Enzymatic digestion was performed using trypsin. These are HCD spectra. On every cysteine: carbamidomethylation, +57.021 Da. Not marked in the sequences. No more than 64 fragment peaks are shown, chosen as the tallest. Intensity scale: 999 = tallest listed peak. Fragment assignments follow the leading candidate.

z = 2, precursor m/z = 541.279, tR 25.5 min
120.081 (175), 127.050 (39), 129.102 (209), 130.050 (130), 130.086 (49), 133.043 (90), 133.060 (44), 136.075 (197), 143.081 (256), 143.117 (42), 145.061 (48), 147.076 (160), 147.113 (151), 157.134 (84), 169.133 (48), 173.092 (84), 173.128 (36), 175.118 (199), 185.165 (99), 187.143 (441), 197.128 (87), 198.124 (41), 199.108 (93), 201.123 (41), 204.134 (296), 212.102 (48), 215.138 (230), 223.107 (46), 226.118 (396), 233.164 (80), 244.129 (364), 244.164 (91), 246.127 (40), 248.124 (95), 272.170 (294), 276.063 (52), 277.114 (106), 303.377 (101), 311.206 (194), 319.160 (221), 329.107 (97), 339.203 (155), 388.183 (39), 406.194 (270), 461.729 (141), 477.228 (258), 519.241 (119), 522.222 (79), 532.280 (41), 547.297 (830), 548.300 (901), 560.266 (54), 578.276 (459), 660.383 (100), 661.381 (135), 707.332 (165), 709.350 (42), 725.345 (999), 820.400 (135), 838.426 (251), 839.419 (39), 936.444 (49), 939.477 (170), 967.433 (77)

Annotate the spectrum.
147.113 (y1 +K), 204.134 (y2 +G), 319.160 (y3 +N(deam)), 406.194 (y4 +S), 477.228 (y5 +A), 578.276 (y6 +T), 725.345 (y7 +F), 838.426 (y8 +L), 939.477 (y9 +T), 143.081 (b2 +AA), 244.129 (b3 +T), 129.102 (y1-H2O), 130.086 (y1-NH3), 388.183 (y4-H2O), 560.266 (y6-H2O), 707.332 (y7-H2O), 461.729 (y9-NH3²⁺), 226.118 (b3-H2O), 339.203 (b4-H2O), 173.092 (int AT), 187.143 (int TL-CO), 197.128 (int TL-H2O), 215.138 (int TL), 120.081 (immonium F)

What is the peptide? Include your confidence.
AATLFTASN(deam)GK
Confidence in the match: secure, 99%
Other possibilities: nothing close

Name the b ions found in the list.
b2 and b3.

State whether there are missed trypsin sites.
Missed sites: 0.